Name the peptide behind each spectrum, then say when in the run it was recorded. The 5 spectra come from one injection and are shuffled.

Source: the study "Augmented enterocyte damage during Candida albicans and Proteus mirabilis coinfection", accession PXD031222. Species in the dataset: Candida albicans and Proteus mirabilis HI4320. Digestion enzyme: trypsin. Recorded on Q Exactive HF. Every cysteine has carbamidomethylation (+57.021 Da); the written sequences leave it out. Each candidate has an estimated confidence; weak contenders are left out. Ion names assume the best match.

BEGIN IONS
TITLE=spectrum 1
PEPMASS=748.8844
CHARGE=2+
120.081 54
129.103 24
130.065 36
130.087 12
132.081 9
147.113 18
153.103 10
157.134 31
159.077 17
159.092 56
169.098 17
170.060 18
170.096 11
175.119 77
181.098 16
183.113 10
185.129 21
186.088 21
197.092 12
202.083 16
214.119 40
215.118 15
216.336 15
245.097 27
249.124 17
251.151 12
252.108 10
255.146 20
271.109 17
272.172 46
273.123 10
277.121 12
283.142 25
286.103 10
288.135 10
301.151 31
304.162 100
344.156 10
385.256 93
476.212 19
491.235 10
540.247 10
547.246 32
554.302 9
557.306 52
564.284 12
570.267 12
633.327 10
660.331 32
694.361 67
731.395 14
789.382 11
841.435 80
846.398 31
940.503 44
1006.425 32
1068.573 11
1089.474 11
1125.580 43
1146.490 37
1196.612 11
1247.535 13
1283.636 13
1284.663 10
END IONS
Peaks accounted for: 175.119 -> y1 +R, 272.172 -> y2 +P, 385.256 -> y3 +I, 557.306 -> y5 +GD, 694.361 -> y6 +H, 841.435 -> y7 +F, 940.503 -> y8 +V, 1068.573 -> y9 +Q, 1125.580 -> y10 +G, 1196.612 -> y11 +A, 1283.636 -> y12 +S, 214.119 -> b2 +VN, 301.151 -> b3 +S, 255.146 -> y2-NH3, 633.327 -> y12-H2O^2, 197.092 -> b2-NH3, 283.142 -> b3-H2O, 540.247 -> b6-NH3, 159.077 -> int SA, 186.088 -> int GQ, 202.083 -> int NS, 344.156 -> int SAGQ, 120.081 -> immonium F
First choice: VNSAGQVFHGDIPR, probability 99%
Recorded at 41.4 min

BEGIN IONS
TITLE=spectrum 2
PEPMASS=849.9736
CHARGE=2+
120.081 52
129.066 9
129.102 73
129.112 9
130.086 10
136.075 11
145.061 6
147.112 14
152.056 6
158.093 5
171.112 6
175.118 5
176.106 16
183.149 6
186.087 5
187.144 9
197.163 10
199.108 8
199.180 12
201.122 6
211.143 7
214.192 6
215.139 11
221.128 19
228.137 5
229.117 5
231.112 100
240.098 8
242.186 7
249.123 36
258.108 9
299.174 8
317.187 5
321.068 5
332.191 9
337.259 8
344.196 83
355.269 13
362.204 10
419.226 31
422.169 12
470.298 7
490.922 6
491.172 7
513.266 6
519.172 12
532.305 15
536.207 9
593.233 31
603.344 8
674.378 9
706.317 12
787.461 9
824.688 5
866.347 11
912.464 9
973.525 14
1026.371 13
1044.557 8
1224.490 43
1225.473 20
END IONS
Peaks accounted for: 147.112 -> y1 +K, 332.191 -> y3 +GQ, 419.226 -> y4 +S, 532.305 -> y5 +I, 603.344 -> y6 +A, 674.378 -> y7 +A, 787.461 -> y8 +L, 973.525 -> y10 +AD, 1044.557 -> y11 +A, 242.186 -> b2 +KL, 355.269 -> b3 +L, 470.298 -> b4 +D, 912.464 -> b9, 129.102 -> y1-H2O, 130.086 -> y1-NH3, 337.259 -> b3-H2O, 214.192 -> a2
First choice: KLLDNAAADLAAISGQK, probability 99%
Recorded at 116.2 min

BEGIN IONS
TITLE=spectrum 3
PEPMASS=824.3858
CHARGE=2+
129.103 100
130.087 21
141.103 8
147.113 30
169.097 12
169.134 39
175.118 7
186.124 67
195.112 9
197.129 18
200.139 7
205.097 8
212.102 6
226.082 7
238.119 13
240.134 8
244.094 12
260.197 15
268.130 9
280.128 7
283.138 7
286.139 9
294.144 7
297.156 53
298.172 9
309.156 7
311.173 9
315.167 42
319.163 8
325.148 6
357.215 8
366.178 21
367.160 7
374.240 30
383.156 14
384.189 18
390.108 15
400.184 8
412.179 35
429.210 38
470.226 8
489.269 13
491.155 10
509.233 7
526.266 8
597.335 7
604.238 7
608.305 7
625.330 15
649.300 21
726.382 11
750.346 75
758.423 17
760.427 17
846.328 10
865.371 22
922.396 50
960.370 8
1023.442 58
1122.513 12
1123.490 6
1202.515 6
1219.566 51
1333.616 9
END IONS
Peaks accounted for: 147.113 -> y1 +K, 260.197 -> y2 +I, 374.240 -> y3 +N, 489.269 -> y4 +D, 649.300 -> y5 +C, 750.346 -> y6 +T, 865.371 -> y7 +N(+0.98), 922.396 -> y8 +G, 1023.442 -> y9 +T, 1122.513 -> y10 +V, 1219.566 -> y11 +P, 1333.616 -> y12 +N, 186.124 -> b2 +GK, 315.167 -> b3 +E, 429.210 -> b4 +N, 526.266 -> b5 +P, 625.330 -> b6 +V, 726.382 -> b7 +T, 129.103 -> y1-H2O, 130.087 -> y1-NH3, 357.215 -> y3-NH3, 169.097 -> b2-NH3, 297.156 -> b3-H2O, 509.233 -> b5-NH3, 608.305 -> b6-NH3, 597.335 -> a6, 169.134 -> int PV-CO, 197.129 -> int PV, 212.102 -> int NP, 226.082 -> int EN-H2O, 244.094 -> int EN, 311.173 -> int NPV, 390.108 -> int CDN, 470.226 -> int PVTGN(+0.98), 491.155 -> int TCDN
First choice: GKENPVTGN(+0.98)TCDNIK, probability 99%
Recorded at 21.5 min

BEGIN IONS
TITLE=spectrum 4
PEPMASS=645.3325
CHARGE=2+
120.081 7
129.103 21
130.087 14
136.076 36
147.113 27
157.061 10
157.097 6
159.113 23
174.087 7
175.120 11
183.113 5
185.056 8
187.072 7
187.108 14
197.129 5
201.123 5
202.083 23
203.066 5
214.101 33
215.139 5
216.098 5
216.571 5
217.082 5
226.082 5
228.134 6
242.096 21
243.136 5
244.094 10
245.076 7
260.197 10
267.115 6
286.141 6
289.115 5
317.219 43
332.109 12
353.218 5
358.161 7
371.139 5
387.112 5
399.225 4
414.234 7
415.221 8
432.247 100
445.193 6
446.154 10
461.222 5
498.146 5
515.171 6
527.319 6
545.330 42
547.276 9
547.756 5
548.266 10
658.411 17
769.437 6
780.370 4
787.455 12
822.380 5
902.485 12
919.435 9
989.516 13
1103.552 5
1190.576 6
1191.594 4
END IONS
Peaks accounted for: 147.113 -> y1 +K, 260.197 -> y2 +L, 317.219 -> y3 +G, 432.247 -> y4 +N(+0.98), 545.330 -> y5 +I, 658.411 -> y6 +I, 787.455 -> y7 +E, 902.485 -> y8 +D, 989.516 -> y9 +S, 1103.552 -> y10 +N, 1190.576 -> y11 +S, 187.108 -> b2 +VS, 129.103 -> y1-H2O, 130.087 -> y1-NH3, 414.234 -> y4-H2O, 415.221 -> y4-NH3, 769.437 -> y7-H2O, 159.113 -> a2, 174.087 -> int SN-CO, 185.056 -> int SD-H2O, 202.083 -> int SN, 203.066 -> int SD, 215.139 -> int EI-CO, 217.082 -> int DE-CO, 243.136 -> int EI, 245.076 -> int DE, 286.141 -> int IN(+0.98)G, 289.115 -> int SNS, 332.109 -> int SDE, 358.161 -> int DEI, 399.225 -> int IIN(+0.98)G, 445.193 -> int SDEI, 446.154 -> int NSDE
First choice: VSNSDEIIN(+0.98)GLK, probability 99%
Recorded at 46.4 min

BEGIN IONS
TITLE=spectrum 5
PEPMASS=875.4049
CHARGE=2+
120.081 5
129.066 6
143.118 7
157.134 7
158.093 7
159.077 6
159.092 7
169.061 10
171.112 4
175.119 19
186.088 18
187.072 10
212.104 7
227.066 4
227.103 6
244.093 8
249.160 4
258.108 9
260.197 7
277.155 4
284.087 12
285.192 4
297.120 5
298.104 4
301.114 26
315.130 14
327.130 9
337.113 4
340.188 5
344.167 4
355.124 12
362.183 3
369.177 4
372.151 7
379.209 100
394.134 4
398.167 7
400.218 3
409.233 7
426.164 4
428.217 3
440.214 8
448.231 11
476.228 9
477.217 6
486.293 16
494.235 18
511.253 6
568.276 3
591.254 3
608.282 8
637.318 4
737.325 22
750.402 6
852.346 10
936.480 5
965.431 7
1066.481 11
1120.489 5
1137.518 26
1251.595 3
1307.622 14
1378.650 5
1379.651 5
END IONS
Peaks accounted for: 175.119 -> y1 +R, 379.209 -> y3 +GF, 494.235 -> y4 +N(+0.98), 608.282 -> y5 +N, 737.325 -> y6 +E, 852.346 -> y7 +D, 965.431 -> y8 +I, 1066.481 -> y9 +T, 1137.518 -> y10 +A, 1307.622 -> y12 +GI, 1378.650 -> y13 +A, 186.088 -> b2 +GQ, 301.114 -> b3 +D, 372.151 -> b4 +A, 362.183 -> y3-NH3, 476.228 -> y4-H2O, 591.254 -> y5-NH3, 1120.489 -> y10-NH3, 169.061 -> b2-NH3, 284.087 -> b3-NH3, 355.124 -> b4-NH3, 426.164 -> b5-NH3, 158.093 -> a2, 129.066 -> int AG, 143.118 -> int GI-CO, 159.077 -> int DA-CO, 171.112 -> int GI, 187.072 -> int DA, 244.093 -> int QD, 258.108 -> int DAA, 315.130 -> int QDA, 120.081 -> immonium F, 1379.651 -> y13 13C
First choice: GQDAAGIATIDENN(+0.98)GFR, probability 99%
Recorded at 77.3 min